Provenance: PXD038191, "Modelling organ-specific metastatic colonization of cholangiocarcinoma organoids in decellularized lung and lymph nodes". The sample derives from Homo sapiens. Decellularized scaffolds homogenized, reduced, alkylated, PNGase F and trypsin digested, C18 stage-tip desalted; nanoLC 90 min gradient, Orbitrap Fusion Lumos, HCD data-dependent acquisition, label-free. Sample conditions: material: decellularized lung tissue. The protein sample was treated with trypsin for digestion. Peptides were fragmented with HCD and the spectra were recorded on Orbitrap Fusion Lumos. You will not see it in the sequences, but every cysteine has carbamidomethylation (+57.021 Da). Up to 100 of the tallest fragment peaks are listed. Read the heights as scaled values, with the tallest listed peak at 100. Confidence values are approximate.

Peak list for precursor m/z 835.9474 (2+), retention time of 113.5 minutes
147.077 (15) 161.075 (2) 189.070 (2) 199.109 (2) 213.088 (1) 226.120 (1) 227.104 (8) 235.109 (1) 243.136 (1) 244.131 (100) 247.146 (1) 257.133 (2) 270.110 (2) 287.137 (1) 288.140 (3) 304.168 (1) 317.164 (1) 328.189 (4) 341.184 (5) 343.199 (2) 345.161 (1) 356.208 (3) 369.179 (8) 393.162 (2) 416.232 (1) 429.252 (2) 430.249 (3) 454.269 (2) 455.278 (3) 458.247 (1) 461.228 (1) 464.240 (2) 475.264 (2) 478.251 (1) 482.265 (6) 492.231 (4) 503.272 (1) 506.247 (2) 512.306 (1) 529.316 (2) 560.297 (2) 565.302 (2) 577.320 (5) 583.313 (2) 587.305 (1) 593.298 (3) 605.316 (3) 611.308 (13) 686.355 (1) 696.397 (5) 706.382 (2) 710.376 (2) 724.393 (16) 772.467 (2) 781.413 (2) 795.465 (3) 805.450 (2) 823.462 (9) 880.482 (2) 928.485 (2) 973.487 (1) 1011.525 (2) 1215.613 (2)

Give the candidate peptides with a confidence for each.
GMVFGIPDGVLELVPQ
Confidence: secure
Alternatives: nothing close

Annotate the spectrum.
244.131	y2
147.077	y1
611.308	PDGVLE internal
227.104	y2-NH3
369.179	PDGV internal
482.265	PDGVL internal
577.320	a6
492.231	b5
605.316	b6
288.140	b3
270.110	PDG internal
189.070	b2
343.199	y3
1215.613	b12
161.075	a2
243.136	LE internal
973.487	b10
587.305	b6-H2O
226.120	y2-H2O
213.088	PD internal
247.146	VF internal
304.168	VFG internal

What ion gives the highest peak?
m/z 244.131 corresponds to y2, i.e. the last 2 residues (PQ), charge 1+.

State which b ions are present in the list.
b2, b3, b5, b6, b10 and b12.

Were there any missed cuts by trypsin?
None present.